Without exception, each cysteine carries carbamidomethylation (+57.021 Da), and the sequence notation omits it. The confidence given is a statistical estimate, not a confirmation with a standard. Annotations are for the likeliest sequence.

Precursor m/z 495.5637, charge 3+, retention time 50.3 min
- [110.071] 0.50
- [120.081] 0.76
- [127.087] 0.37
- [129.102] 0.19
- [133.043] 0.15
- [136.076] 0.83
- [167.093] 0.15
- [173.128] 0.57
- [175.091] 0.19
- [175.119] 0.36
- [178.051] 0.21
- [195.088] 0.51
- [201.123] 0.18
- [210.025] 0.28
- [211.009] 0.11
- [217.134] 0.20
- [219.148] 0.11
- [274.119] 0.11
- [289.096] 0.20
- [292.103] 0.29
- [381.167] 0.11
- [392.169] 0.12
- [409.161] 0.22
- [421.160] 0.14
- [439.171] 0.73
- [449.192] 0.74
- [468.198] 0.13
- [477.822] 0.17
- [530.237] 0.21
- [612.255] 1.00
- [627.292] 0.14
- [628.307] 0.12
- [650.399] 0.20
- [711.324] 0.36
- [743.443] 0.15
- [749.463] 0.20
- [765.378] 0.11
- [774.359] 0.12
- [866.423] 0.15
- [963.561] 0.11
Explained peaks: 110.07 = imm H, 175.09 = a2, 175.12 = y1, 627.29 = b12++, 628.31 = y6, 765.38 = y7, 866.42 = y8
Call: AMDTTVTHATSHGR
Estimated probability: 45%
Alternative assignments: other (55%)

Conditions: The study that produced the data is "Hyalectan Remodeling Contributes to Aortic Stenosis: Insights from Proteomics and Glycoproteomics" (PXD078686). Source species: Homo sapiens. The sample: material: aortic valve leaflet; extract: 4 M guanidine hydrochloride extract (core matrisome), deglycosylated. For digestion, trypsin was used. Instrument: Q Exactive HF; fragmentation: HCD.